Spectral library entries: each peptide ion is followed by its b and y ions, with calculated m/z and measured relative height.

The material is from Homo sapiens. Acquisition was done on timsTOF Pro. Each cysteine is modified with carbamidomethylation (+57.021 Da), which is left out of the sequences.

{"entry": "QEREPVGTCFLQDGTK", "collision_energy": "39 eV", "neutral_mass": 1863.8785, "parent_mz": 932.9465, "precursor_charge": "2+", "moz": [305.182, 548.267, 739.373, 1204.542, 1317.626, 1560.711], "height": [100, 91, 96, 51, 40, 20], "assignment": ["y3", "y5", "b6", "b10", "b11", "b13"]}

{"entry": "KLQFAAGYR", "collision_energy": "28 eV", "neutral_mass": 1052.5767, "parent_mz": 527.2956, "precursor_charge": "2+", "moz": [370.245, 395.204, 466.241, 537.278, 684.346, 812.405, 925.489], "height": [51, 59, 38, 100, 85, 36, 49], "assignment": ["b3", "y3", "y4", "y5", "y6", "y7", "y8"]}

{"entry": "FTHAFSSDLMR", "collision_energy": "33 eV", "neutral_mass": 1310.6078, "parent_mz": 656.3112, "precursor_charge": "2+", "moz": [249.123, 386.182, 419.243, 457.219, 534.270, 604.288, 621.302, 708.334, 855.403, 926.440, 1006.463, 1063.499, 1164.547], "height": [65, 49, 74, 15, 82, 38, 29, 65, 100, 54, 33, 56, 54], "assignment": ["b2", "b3", "y3", "b4", "y4", "b5", "y5", "y6", "y7", "y8", "b9", "y9", "y10"]}

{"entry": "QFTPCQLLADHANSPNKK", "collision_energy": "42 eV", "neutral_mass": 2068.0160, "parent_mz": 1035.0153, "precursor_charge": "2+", "moz": [377.182, 486.303, 573.336, 687.378, 875.408, 1010.501, 1059.529, 1174.556, 1307.707, 1311.615], "height": [90, 83, 79, 75, 92, 100, 50, 46, 25, 19], "assignment": ["b3", "y4", "y5", "y6", "b7", "y9", "b9", "b10", "y12", "b11"]}

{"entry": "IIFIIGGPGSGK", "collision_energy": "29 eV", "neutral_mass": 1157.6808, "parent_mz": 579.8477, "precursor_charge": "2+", "moz": [227.175, 374.244, 445.241, 487.328, 502.262, 559.283, 600.412, 672.367, 714.455, 785.452, 932.520, 1045.604], "height": [53, 87, 35, 54, 100, 44, 21, 42, 8, 55, 76, 20], "assignment": ["b2", "b3", "y5", "b4", "y6", "y7", "b5", "y8", "b7", "y9", "y10", "y11"]}

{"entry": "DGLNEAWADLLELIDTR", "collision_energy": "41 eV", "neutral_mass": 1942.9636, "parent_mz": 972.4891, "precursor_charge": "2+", "moz": [276.167, 286.140, 391.194, 400.183, 504.278, 529.225, 600.262, 617.362, 746.404, 786.342, 857.379, 859.488, 972.406, 972.572, 1085.490, 1087.599, 1158.636, 1198.574, 1327.616, 1344.716, 1415.753, 1440.701, 1544.796, 1658.838], "height": [32, 27, 58, 37, 100, 33, 38, 26, 88, 30, 29, 21, 9, 19, 10, 50, 33, 15, 8, 27, 20, 5, 4, 12], "assignment": ["y2", "b3", "y3", "b4", "y4", "b5", "b6", "y5", "y6", "b7", "b8", "y7", "b9", "y8", "b10", "y9", "y10", "b11", "b12", "y11", "y12", "b13", "y13", "y14"]}

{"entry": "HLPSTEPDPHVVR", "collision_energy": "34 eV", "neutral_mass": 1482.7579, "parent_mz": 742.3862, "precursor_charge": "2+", "moz": [607.367, 819.447, 877.405, 1233.622, 1346.706], "height": [69, 30, 100, 67, 95], "assignment": ["y5", "y7", "b8", "y11", "y12"]}

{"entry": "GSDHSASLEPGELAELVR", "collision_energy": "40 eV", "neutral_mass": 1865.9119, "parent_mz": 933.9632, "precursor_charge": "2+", "moz": [397.147, 484.179, 516.314, 555.216, 587.351, 642.248, 700.435, 755.332, 884.374, 981.427, 983.552, 1112.595, 1167.491, 1225.679, 1312.711, 1351.612, 1383.748, 1470.780], "height": [95, 17, 34, 100, 38, 69, 81, 98, 38, 17, 66, 22, 83, 90, 43, 60, 47, 53], "assignment": ["b4", "b5", "y4", "b6", "y5", "b7", "y6", "b8", "b9", "b10", "y9", "y10", "b12", "y11", "y12", "b14", "y13", "y14"]}

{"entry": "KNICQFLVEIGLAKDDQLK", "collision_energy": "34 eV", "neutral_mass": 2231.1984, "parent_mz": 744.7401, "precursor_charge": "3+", "moz": [260.197, 388.255, 396.197, 465.766, 494.277, 502.273, 503.282, 516.260, 550.819, 566.795, 618.309, 623.337, 644.318, 664.875, 721.417, 746.404, 791.387, 817.441, 904.471, 922.982, 930.525, 938.995, 987.547, 995.538, 1003.539, 1043.554, 1052.559, 1100.631, 1132.582, 1229.674, 1245.666, 1302.688, 1328.742, 1441.826], "height": [14, 21, 24, 75, 38, 83, 36, 24, 77, 64, 66, 45, 68, 40, 100, 23, 36, 23, 42, 21, 45, 63, 54, 37, 37, 22, 40, 34, 42, 21, 57, 21, 34, 11], "assignment": ["y2", "y3", "b6 2+", "y8 2+", "y9 2+", "b8 2+", "y4", "b4", "y10 2+", "b9 2+", "y5", "b10 2+", "b5", "y12 2+", "y13 2+", "y6", "b6", "y7", "b7", "b16 2+", "y8", "y16 2+", "y9", "y17 2+", "b8", "b18 2+", "y18 2+", "y10", "b9", "y11", "b10", "b11", "y12", "y13"]}

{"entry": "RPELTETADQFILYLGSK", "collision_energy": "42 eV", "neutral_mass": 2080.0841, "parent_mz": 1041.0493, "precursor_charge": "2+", "moz": [254.161, 404.250, 680.398, 726.378, 1013.490, 1068.609, 1141.548, 1401.701, 1677.848], "height": [51, 83, 49, 100, 29, 33, 24, 26, 68], "assignment": ["b2", "y4", "y6", "b6", "b9", "y9", "b10", "b12", "b14"]}

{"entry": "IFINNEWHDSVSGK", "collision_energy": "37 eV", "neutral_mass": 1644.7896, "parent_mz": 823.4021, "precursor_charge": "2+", "moz": [261.160, 291.166, 374.244, 390.235, 477.267, 488.287, 592.294, 602.330, 729.353, 731.372, 915.432, 1044.474, 1054.510, 1158.517, 1169.537, 1256.569, 1272.560, 1355.638, 1385.644, 1442.670, 1499.691, 1532.713], "height": [67, 100, 62, 42, 20, 50, 21, 37, 38, 42, 29, 19, 65, 11, 40, 17, 75, 24, 37, 43, 19, 25], "assignment": ["b2", "y3", "b3", "y4", "y5", "b4", "y6", "b5", "y7", "b6", "y8", "y9", "b8", "y10", "b9", "b10", "y11", "b11", "y12", "b12", "b13", "y13"]}

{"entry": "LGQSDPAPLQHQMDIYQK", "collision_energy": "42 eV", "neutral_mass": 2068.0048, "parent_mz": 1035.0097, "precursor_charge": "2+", "moz": [438.235, 501.230, 551.319, 598.283, 666.346, 669.320, 766.373, 1400.699, 1518.701, 1568.789, 1631.785, 1683.816], "height": [88, 47, 47, 100, 28, 27, 21, 24, 40, 22, 11, 49], "assignment": ["y3", "b5", "y4", "b6", "y5", "b7", "b8", "y11", "b14", "y13", "b15", "y14"]}

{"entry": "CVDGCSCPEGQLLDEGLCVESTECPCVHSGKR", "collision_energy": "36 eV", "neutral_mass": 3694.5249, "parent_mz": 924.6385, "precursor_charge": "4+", "moz": [550.758, 592.185, 615.279, 709.319, 839.248, 903.390, 988.443, 1100.509, 1110.478, 1167.020, 1223.562, 1229.551, 1250.423, 1316.102, 1363.508], "height": [98, 17, 100, 52, 14, 94, 58, 61, 77, 39, 69, 33, 69, 89, 14], "assignment": ["y9 2+", "b5", "y10 2+", "y12 2+", "b7", "y15 2+", "y17 2+", "y9", "y19 2+", "y20 2+", "y21 2+", "y10", "b11", "y23 2+", "b12"]}